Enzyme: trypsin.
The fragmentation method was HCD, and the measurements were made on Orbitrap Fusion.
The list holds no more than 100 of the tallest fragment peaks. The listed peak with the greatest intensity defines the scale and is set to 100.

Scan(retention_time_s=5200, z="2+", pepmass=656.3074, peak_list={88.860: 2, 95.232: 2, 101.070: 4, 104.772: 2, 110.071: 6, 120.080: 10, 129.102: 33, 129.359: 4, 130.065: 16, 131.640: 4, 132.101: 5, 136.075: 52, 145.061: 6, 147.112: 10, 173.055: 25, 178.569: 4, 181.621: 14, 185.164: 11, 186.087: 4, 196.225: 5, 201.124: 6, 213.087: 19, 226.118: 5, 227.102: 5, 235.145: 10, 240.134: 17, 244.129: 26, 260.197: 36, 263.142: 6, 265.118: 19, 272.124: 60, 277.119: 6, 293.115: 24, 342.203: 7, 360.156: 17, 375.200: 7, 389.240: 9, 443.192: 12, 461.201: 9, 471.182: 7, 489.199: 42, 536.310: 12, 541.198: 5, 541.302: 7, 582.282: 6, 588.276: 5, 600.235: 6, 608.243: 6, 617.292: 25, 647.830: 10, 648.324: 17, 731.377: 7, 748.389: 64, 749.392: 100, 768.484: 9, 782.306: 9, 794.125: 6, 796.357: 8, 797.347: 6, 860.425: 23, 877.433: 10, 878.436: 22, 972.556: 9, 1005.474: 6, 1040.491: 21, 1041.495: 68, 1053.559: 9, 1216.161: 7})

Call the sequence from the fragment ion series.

The uncharged mass of the precursor at m/z 656.3074 (2+) is 1310.600 Da.

y-ion series, C-terminus onward, starting at 19.018 (water plus a proton):
y1 132.101: +113.083 = L/I
y2 260.197: +128.096 = K
y3 389.240: +129.043 = E
y4 536.310: +147.070 = F
y6 748.389: +212.079 = tentatively D + P, order unknown
y7 877.433: +129.044 = E
y8 1040.491: +163.058 = Y
What remains between the final y ion and the whole peptide (MH+)? 271.12 = tentatively D + R, order unknown

b ladder, read from the N-terminal end, beginning with a proton (1.007):
b2 173.055: +172.048 = tentatively D + G, order unknown
b3 272.124: +99.069 = V

What the steps support is <172.048>VYE<212.079>FEKL; they leave the rest open. L is written for L/I.

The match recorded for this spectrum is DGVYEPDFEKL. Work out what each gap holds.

DG accounts for the 172.048 gap (calc. 172.048).
PD accounts for the 212.079 gap (calc. 212.080).
Calculated mass 1310.603 Da; observed 1310.600 Da.

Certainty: 99%
Peak identities: imm F 120.080, y1 132.101, imm Y 136.075, a2 145.061, b2 173.055, a3 244.129, y2 260.197, b3 272.124, internal-PDF 360.156, y3 389.240, internal-EPDF 489.199, y4 536.310, internal-PDFEK 617.292, y6 748.389, y7 877.433, y8 1040.491